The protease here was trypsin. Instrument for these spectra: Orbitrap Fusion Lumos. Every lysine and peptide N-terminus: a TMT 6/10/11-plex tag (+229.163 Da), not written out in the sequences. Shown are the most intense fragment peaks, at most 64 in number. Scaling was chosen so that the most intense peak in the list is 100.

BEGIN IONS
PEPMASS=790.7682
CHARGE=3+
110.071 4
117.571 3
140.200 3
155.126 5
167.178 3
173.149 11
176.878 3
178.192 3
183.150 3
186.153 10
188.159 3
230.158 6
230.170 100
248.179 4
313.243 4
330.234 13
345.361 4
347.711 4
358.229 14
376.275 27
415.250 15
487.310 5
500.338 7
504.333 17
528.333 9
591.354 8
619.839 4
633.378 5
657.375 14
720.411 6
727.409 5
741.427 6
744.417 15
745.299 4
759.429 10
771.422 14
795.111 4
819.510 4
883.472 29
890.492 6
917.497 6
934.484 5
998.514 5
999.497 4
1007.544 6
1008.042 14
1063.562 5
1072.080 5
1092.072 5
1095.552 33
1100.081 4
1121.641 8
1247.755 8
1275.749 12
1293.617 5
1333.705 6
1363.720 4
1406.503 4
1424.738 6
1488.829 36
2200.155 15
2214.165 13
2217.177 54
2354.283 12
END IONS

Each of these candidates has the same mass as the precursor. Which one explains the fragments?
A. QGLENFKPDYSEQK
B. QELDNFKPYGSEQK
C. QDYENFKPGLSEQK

Choice A (QGLENFKPDYSEQK).

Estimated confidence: 99%
Fragment annotation: 230.170 cleaved tag; 1095.552 y7; 883.472 y5; 376.275 y1; 504.333 y2; 415.250 b2; 744.417 b9^2; 771.422 b5; 358.229 b1; 657.375 b4; 330.234 a1; 1275.749 b7; 528.333 b3; 1247.755 a7; 500.338 a3; 720.411 y4; 487.310 y2-NH3; 633.378 y3